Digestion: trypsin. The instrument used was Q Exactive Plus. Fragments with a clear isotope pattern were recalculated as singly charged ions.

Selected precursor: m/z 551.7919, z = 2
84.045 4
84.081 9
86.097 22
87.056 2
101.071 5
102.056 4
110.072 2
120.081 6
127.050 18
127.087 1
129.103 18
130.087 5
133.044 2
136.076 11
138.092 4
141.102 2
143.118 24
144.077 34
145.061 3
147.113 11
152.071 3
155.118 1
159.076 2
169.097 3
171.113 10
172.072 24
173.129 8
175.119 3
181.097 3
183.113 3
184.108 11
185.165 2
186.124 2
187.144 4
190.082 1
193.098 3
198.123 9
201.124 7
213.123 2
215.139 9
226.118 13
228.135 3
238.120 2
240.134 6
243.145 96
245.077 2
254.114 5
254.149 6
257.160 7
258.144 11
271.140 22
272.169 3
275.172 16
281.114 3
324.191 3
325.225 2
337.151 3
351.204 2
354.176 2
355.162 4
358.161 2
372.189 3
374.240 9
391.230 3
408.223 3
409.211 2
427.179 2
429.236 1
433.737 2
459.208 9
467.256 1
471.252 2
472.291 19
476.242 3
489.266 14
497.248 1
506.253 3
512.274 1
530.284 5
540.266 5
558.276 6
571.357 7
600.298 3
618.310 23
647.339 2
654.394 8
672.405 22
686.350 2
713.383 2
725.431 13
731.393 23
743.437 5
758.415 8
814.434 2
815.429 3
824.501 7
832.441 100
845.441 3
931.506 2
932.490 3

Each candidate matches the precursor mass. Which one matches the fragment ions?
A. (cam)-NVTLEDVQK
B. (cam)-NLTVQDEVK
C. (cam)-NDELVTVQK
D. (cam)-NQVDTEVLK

Option A.

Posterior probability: 0.85
Fragment matches: 832.441 y7; 243.145 a2; 144.077 a1; 172.072 b1; 618.310 y5; 731.393 y6; 86.097 imm. L/I; 271.140 b2; 129.103 y1-H2O; 275.172 y2; 489.266 y4; 258.144 y2-NH3; 147.113 y1; 374.240 y3; 459.208 int. TLED; 215.139 int. TL; 84.081 imm. K-NH3; 173.129 int. VT-CO; 201.124 int. VT; 257.160 y2-H2O; 130.087 y1-NH3; 101.071 imm. Q; 254.114 b2-NH3; 355.162 b3-NH3; 84.045 imm. E-H2O; 102.056 imm. E; 187.144 int. TL-CO; 372.189 b3; 600.298 y5-H2O; 228.135 int. VQ; 183.113 int. VT-H2O; 358.161 int. LED; 814.434 y7-H2O; 931.506 y8; 87.056 imm. N; 245.077 int. ED; 354.176 b3-H2O; 471.252 y4-H2O; 713.383 y6-H2O